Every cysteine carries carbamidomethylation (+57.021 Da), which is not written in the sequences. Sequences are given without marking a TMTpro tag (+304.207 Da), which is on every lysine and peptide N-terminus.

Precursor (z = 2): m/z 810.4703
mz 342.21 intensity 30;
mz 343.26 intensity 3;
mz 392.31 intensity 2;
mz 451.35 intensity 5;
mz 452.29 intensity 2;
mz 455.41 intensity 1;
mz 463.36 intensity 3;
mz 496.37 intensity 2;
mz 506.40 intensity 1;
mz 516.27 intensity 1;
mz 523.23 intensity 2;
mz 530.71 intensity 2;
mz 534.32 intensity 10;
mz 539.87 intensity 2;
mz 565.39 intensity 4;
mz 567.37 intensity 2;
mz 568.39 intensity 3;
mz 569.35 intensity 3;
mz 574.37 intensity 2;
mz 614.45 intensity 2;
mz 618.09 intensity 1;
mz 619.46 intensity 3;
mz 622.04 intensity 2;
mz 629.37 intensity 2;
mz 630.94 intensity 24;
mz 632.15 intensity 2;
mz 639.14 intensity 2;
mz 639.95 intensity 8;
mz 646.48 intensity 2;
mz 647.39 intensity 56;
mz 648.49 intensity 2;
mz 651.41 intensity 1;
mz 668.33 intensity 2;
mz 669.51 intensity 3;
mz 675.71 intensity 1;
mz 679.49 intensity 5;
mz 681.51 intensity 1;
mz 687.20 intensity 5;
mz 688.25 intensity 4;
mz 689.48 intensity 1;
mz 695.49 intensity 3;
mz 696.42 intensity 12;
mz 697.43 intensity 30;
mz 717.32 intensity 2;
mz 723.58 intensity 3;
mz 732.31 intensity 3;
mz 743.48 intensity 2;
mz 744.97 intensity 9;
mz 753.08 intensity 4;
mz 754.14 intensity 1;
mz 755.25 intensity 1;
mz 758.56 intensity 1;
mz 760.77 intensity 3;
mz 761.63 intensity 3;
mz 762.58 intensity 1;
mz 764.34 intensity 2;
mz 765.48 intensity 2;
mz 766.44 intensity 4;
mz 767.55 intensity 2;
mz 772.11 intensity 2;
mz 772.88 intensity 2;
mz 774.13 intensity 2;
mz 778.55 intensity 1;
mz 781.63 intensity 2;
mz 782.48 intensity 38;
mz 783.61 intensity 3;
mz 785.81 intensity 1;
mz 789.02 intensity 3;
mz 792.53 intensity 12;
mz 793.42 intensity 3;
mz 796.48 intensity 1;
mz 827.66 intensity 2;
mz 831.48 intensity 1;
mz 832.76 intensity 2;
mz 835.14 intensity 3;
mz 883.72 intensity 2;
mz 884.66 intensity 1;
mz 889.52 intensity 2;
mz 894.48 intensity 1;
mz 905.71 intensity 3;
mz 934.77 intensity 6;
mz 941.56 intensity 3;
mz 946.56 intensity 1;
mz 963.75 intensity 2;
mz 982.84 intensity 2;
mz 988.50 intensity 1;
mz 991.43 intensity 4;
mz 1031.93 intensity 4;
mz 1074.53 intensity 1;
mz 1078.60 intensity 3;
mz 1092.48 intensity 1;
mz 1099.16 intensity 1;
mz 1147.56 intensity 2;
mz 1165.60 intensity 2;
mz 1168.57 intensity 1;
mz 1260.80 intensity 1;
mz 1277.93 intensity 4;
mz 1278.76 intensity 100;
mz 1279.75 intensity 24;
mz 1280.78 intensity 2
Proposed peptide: FNIGGPTSSIPIL
Estimated confidence: 99%
Modifications: only the fixed ones; Calculated monoisotopic mass: 1618.9255 Da; Error: +0.3 ppm; Intensity explained: 31%; Backbone bonds with an ion: 4 of 12; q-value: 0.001; Source protein: Retinol-binding protein 3 (RBP3, P10745); Position in protein: 1083-1095; Protein's organism: Homo sapiens; Order taken from the database: F1-I3, G4-T7, S9-I10, P11-L13
Interpreted peaks:
1278.76 → b10
342.21 → y3
1279.75 → b10+i
679.49 → b3
991.43 → b7
941.56 → y10
1078.60 → b8
765.48 → a5
629.37 → y6

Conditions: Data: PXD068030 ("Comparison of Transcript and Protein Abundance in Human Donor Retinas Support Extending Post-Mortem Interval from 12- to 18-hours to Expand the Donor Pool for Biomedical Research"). Sample organism: Homo sapiens. Conditions of this sample: material: retina (macular punch inferior to fovea); mixed in multiplex: post-mortem interval 12 h and 18 h, 7 donors; fraction: high pH fraction 30% acetonitrile. Protein cleavage by trypsin. MS/MS on Orbitrap Eclipse, fragmentation by CID. Fragment m/z values are accurate only to about 0.5.